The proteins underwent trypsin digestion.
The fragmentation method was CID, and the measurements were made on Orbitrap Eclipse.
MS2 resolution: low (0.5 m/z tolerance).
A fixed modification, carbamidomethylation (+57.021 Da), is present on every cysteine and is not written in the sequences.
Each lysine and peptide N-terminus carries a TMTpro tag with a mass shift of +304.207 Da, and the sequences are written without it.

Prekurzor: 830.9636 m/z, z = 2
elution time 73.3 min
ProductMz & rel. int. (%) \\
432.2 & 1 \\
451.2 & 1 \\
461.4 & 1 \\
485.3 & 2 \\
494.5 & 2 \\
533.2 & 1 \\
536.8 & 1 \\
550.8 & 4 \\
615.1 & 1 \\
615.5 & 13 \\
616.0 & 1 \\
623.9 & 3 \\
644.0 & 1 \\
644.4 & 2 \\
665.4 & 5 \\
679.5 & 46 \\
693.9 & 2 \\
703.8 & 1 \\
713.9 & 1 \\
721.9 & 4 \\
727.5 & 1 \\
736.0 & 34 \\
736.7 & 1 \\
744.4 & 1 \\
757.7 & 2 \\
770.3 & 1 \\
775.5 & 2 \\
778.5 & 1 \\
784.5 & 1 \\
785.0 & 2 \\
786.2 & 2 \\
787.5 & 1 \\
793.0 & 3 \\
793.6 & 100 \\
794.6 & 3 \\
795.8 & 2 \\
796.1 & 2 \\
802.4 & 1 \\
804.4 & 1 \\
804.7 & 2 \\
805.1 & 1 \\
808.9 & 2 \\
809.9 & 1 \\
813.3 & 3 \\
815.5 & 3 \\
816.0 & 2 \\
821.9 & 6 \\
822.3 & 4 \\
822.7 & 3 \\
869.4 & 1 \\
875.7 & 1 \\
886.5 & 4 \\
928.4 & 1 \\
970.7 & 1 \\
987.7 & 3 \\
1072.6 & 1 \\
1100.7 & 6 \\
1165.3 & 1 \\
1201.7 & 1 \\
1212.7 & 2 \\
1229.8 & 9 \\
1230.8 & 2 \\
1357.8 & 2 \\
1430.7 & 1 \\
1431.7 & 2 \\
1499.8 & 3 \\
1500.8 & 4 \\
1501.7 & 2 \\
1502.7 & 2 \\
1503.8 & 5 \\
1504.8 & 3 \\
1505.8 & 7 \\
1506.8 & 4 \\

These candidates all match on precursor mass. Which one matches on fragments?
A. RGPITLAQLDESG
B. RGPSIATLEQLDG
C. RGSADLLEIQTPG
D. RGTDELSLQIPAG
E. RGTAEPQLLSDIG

RGPSIATLEQLDG, candidate B. Number of matched b and y ions: 3 for A, 15 for B, 6 for C, 4 for D and 5 for E.

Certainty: 99%
Assignments: 615.5 (b3+); 815.5 (b5+); 886.5 (b6+); 987.7 (b7+); 1100.7 (b8+); 1229.8 (b9+); 1357.8 (b10+); 679.5 (b10++); 736.0 (b11++); 793.6 (b12++); 821.9 (precursor-H2O++); 1230.8 (b9+ isotope)